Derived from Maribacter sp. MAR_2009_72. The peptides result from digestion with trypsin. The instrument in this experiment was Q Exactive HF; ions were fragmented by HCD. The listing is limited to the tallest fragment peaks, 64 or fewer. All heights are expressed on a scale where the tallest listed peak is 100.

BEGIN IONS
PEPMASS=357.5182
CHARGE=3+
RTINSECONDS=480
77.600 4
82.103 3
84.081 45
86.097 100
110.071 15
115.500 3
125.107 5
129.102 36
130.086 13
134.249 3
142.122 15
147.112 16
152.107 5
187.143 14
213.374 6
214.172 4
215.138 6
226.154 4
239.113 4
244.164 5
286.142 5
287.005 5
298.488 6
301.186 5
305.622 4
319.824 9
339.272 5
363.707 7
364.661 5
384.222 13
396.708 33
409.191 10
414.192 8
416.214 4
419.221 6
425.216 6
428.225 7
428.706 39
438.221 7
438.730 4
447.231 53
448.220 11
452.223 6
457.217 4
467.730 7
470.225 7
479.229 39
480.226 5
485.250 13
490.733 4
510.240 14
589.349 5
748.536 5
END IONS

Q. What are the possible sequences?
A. LTHRDM(ox)GPK
Match probability: 99%
Other candidates: -

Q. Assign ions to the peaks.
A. {"imm(K-NH3)": 84.081, "imm(L/I)": 86.097, "imm(H)": 110.071, "y1-H2O+": 129.102, "y1-NH3+": 130.086, "y1+": 147.112, "a2+": 187.143, "b2+": 215.138, "y2-H2O+": 226.154, "int. TH": 239.113, "y2+": 244.164, "y7+++": 286.142, "y3+": 301.186, "y8+++": 319.824, "y4-CH4SO+": 384.222, "y7-CH4SO++": 396.708, "int. HRD": 409.191, "b7++": 414.192, "y7++": 428.706, "y8-CH4SO++": 447.231, "y4+": 448.220, "y8-H2O++": 470.225, "y8++": 479.229, "int. THRD": 510.240}